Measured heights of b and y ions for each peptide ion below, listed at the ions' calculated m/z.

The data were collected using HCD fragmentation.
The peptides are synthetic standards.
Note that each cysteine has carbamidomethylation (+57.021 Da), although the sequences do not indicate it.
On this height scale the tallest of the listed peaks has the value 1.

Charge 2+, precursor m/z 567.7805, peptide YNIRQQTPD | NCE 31
231.098:1.00 "y2",278.114:0.13 "b2",332.145:0.09 "y3",402.212:0.03 "b6^2",452.735:0.05 "b7^2"
501.262:0.01 "b8^2",547.299:0.04 "b4",675.357:0.04 "b5",744.363:0.06 "y6",803.416:0.13 "b6"
857.448:0.07 "y7",904.464:0.49 "b7",971.490:0.03 "y8"

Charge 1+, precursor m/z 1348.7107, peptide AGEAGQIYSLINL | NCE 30
129.066:0.09 "b2",258.108:0.38 "b3",329.146:0.36 "b4",386.167:0.31 "b5",514.226:0.96 "b6"
627.310:1.00 "b7",790.373:0.50 "b8",877.405:0.47 "b9",990.489:0.36 "b10"

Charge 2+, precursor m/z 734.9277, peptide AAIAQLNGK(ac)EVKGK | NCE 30
143.081:0.11 "b2",147.113:0.25 "y1",204.134:0.47 "y2",256.166:0.77 "b3",327.203:0.36 "b4"
332.229:0.42 "y3",431.298:0.19 "y4",507.801:0.06 "y9^2",560.340:0.16 "y5",568.345:0.14 "b6"
571.830:0.17 "y10^2",607.349:0.70 "y11^2",663.891:0.42 "y12^2",699.409:0.06 "y13^2",787.467:0.44 "y7"
901.510:0.96 "y8",1014.594:1.00 "y9",1038.558:0.11 "b10",1137.626:0.04 "b11",1142.653:0.70 "y10"
1213.690:0.77 "y11"